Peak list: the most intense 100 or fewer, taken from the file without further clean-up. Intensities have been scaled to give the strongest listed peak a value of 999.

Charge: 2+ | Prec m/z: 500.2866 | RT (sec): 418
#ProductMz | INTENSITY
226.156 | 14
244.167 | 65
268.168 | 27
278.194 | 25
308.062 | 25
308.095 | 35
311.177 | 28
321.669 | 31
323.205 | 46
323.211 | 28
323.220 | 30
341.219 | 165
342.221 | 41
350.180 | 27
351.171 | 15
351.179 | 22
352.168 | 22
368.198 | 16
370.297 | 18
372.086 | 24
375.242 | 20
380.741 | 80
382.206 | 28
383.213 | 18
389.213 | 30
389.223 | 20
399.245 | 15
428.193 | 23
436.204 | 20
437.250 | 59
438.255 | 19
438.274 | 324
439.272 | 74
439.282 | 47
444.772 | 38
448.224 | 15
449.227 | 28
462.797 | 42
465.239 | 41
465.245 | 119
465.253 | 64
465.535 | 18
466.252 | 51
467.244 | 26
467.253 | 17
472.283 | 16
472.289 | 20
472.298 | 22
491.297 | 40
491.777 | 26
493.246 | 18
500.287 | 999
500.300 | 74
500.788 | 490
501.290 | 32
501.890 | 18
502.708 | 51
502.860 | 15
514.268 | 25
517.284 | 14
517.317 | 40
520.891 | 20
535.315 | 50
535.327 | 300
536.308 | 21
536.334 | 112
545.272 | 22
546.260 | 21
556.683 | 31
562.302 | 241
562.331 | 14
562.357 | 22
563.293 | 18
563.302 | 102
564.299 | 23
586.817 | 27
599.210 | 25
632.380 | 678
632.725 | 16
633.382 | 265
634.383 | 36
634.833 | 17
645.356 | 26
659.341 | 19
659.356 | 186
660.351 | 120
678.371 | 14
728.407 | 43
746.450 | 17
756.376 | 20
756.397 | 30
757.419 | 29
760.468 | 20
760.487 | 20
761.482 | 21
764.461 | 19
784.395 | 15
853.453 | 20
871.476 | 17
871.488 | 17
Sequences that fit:
1. [-17.0265]-QQKPPPPPK 99%
Modifications: cyclisation to pyroglutamate on the N-terminus | Theoretical neutral mass: 998.5549 Da | Organism: Mus musculus
Annotation:
226.16 y2-H2O
244.17 y2
268.17 y5 2+
321.67 b6-NH3 2+
323.21 y3-H2O
341.22 y3
342.22 y3 M+1
350.18 b3-H2O
351.17 b3-NH3
368.20 b3
380.74 y7 2+
389.22 int PPPP
438.27 y4
444.77 y8 2+
448.22 b4-NH3
465.25 b4
466.25 b4 M+1
467.25 b4 M+2
491.78 parent-NH3 2+
500.29 parent 2+
500.79 parent 2+ M+1
501.29 parent 2+ M+2
535.33 y5
536.33 y5 M+1
545.27 b5-NH3
562.30 b5
632.38 y6
633.38 y6 M+1
634.38 y6 M+2
659.36 b6
760.47 y7
853.45 b8

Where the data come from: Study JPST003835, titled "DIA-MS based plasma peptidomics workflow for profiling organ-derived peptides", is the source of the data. Derived from Mus musculus. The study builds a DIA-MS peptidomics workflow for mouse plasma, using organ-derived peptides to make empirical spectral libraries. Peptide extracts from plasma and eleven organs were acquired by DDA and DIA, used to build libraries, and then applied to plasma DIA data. Recorded for this sample: material: liver; extract: endogenous peptide extract. Undigested sample; no protease applied. For these measurements the instrument was timsTOF HT.